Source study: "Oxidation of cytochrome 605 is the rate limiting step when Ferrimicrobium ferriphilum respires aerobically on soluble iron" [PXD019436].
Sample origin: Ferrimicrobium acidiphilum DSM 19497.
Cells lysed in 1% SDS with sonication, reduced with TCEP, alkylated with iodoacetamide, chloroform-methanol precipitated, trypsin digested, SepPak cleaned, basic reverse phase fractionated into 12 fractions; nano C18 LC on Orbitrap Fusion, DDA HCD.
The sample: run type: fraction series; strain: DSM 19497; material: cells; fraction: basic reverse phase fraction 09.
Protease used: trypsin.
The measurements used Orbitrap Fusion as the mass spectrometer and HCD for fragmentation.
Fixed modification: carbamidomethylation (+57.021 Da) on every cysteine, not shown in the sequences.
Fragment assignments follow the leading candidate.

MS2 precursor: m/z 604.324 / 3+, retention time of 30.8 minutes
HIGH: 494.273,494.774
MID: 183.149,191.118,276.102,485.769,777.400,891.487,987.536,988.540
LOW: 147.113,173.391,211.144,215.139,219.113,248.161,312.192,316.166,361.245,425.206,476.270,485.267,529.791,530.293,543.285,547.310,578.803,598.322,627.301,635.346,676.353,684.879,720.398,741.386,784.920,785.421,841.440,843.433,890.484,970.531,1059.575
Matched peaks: 543.29 is y_9^2, 578.80 is y_10^2, 635.35 is y_11^2, 684.88 is y_12^2, 720.40 is y_13^2, 784.92 is y_14^2, 425.21 is b_4-H2O, 741.39 is b_14-H2O^2, 215.14 is a_2, 598.32 is prec-H2O^3, 785.42 is y_14^2 13C
Best match: ELEAVLAHELSHVAHR
Probability correct: 90%
Modified residues: none | Molecular formula: C79H127N25O24 | Intensity explained: 8% | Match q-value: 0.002 | Organism: Ferrimicrobium acidiphilum | Cleavage: one end was not made by the enzyme